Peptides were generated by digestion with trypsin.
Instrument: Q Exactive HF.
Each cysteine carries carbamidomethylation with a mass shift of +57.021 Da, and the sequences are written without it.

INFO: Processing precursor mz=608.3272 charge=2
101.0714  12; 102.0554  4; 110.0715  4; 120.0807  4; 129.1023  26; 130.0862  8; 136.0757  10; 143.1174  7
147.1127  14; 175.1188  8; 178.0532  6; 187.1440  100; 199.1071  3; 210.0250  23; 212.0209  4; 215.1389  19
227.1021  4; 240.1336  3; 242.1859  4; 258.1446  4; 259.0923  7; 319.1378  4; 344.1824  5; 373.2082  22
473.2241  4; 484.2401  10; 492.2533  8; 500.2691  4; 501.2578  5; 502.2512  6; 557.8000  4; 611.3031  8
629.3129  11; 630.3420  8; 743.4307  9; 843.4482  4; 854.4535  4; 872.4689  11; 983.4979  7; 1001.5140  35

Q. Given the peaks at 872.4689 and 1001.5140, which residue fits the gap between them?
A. The distance between the peaks is 129.0451, which fits the residue mass of glutamate (E), 129.0426.

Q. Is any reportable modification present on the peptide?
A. None.

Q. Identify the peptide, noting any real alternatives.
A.
1. TIEELKEPEK (high, 99%)

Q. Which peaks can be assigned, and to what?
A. a2 (187.1440), y8 (1001.5140), y1-H2O (129.1023), y3 (373.2082), b2 (215.1389), y1 (147.1127), y7 (872.4689), y4-H2O (484.2401), y6 (743.4307), y5 (630.3420), y8-H2O++ (492.2533), y1-NH3 (130.0862), internal EE (259.0923), y8-H2O (983.4979), y4 (502.2512), b3 (344.1824), y8++ (501.2578), y9++ (557.8000), immonium E (102.0554), internal LK (242.1859), b7 (843.4482), internal EELK (500.2691), y7-H2O (854.4535), y2-H2O (258.1446), b4 (473.2241), internal EP (227.1021), internal EP-CO (199.1071)

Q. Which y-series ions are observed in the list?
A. y1, y3, y4, y5, y6, y7, y8 and y9.

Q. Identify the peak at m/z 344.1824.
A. The annotation at m/z 344.1824 is b3, which stands for the first 3 residues (TIE), charge 1+.